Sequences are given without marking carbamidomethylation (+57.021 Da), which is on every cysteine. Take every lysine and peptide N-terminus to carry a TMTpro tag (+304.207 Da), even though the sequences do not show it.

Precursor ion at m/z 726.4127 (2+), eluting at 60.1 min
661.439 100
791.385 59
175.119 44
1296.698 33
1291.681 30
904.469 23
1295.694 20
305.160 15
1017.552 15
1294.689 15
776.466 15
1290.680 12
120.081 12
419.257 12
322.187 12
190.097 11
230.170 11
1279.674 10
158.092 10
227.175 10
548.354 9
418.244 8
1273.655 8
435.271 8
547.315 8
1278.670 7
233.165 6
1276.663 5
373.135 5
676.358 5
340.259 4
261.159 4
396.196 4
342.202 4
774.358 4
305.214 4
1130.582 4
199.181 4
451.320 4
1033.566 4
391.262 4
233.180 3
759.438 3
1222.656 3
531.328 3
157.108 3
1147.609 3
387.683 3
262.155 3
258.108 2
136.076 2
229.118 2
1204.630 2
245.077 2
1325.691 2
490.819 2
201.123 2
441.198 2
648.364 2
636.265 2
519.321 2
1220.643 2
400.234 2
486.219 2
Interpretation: NQEDILLFR (0.99)
Calculated monoisotopic mass: 1450.8105 Da
Precursor mass error: +0.3 ppm
Explained intensity: 68%
Bond coverage: 8 of 8
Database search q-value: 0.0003
Organism: Rattus norvegicus
Peak identities:
661.439 100 (y5)
791.385 59 (b4)
175.119 44 (y1)
1296.698 33 (unassigned)
1291.681 30 (unassigned)
904.469 23 (b5)
1295.694 20 (unassigned)
305.160 15 (y2-NH3)
1017.552 15 (b6)
1294.689 15 (unassigned)
776.466 15 (y6)
1290.680 12 (unassigned)
120.081 12 (immonium F)
419.257 12 (b1)
322.187 12 (y2)
190.097 11 (unassigned)
230.170 11 (unassigned)
1279.674 10 (unassigned)
158.092 10 (y1-NH3)
227.175 10 (internal IL)
548.354 9 (y4)
418.244 8 (y3-NH3)
1273.655 8 (unassigned)
435.271 8 (y3)
547.315 8 (b2)
1278.670 7 (unassigned)
233.165 6 (internal LF-CO)
1276.663 5 (unassigned)
373.135 5 (internal QED)
676.358 5 (b3)
340.259 4 (internal ILL)
261.159 4 (internal LF)
396.196 4 (unassigned)
342.202 4 (internal DIL)
774.358 4 (b4-NH3)
305.214 4 (cleaved tag)
1130.582 4 (unassigned)
199.181 4 (internal IL-CO)
451.320 4 (unassigned)
1033.566 4 (y8)
391.262 4 (a1)
233.180 3 (unassigned)
759.438 3 (y6-NH3)
1222.656 3 (unassigned)
531.328 3 (y4-NH3)
157.108 3 (y1-H2O)
1147.609 3 (unassigned)
387.683 3 (unassigned)
262.155 3 (unassigned)
258.108 2 (internal QE)
136.076 2 (unassigned)
229.118 2 (internal DI)
1204.630 2 (unassigned)
245.077 2 (internal ED)
1325.691 2 (unassigned)
490.819 2 (unassigned)
201.123 2 (internal DI-CO)
441.198 2 (unassigned)
648.364 2 (a3)
636.265 2 (unassigned)
519.321 2 (a2)
1220.643 2 (unassigned)
400.234 2 (unassigned)
486.219 2 (internal QEDI)

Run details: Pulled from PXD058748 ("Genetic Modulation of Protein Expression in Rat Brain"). The specimen is from Rattus norvegicus. Digestion of the proteins employed trypsin. Recorded with HCD fragmentation (instrument: Orbitrap Fusion).